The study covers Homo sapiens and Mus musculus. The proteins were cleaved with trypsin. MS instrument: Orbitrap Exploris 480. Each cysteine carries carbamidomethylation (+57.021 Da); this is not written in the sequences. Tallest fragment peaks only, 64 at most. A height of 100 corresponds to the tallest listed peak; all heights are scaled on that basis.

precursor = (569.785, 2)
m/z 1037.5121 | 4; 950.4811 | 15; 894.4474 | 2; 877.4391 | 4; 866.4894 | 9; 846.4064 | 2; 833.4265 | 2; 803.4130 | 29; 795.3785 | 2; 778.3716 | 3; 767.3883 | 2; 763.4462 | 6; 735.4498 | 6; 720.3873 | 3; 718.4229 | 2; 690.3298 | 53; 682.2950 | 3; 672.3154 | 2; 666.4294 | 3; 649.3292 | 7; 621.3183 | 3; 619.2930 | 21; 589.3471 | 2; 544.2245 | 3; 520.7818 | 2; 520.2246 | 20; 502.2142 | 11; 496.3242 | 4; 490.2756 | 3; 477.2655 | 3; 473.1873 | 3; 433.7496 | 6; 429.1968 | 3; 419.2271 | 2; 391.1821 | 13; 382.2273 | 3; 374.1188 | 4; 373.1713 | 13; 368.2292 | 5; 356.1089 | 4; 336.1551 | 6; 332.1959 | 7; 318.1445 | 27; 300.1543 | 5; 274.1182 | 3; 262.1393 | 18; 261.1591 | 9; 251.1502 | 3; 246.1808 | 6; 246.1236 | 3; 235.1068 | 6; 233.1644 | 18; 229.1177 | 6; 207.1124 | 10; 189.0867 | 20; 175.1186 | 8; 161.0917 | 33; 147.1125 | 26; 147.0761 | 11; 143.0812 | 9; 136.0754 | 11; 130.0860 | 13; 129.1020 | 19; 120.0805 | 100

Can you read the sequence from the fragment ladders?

The precursor appears at m/z 569.785 with charge 2+; its neutral mass is 1137.555 Da.

The y ladder begins at 19.018 (water plus a proton) and is read from the C-terminus:
y1 147.1125: +128.0947 = K
y2 262.1393: +115.0268 = D
y3 391.1821: +129.0428 = E
y4 520.2246: +129.0425 = E
y5 619.2930: +99.0684 = V
y6 690.3298: +71.0368 = A
y7 803.4130: +113.0832 = L/I
y8 950.4811: +147.0681 = F
y9 1037.5121: +87.0310 = S
Step from the last y ion to MH+: 101.05 = T

b series, reading in from the N-terminus, initial value a proton (1.007):
b2 189.0867: +188.0794 = a gap consistent with G + M, or S + T
b3 336.1551: +147.0684 = F

We match the spectrum to TSFLAVEEDK, calculated mass 1137.555 Da. The masses do not tell L from I, so that choice is not read from the ladders.

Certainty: 0.99
Peaks accounted for: 147.1125 (y_1), 262.1393 (y_2), 391.1821 (y_3), 520.2246 (y_4), 619.2930 (y_5), 690.3298 (y_6), 803.4130 (y_7), 950.4811 (y_8), 1037.5121 (y_9), 189.0867 (b_2), 336.1551 (b_3), 129.1020 (y_1-H2O), 130.0860 (y_1-NH3), 373.1713 (y_3-H2O), 502.2142 (y_4-H2O), 672.3154 (y_6-H2O), 318.1445 (b_3-H2O), 161.0917 (a_2), 207.1124 (internal SF-CO), 229.1177 (internal VE), 233.1644 (internal FL-CO), 235.1068 (internal SF), 261.1591 (internal FL), 300.1543 (internal AVE), 332.1959 (internal FLA), 356.1089 (internal EED-H2O), 374.1188 (internal EED), 419.2271 (internal SFLA), 429.1968 (internal AVEE), 473.1873 (internal VEED), 120.0805 (imm(F))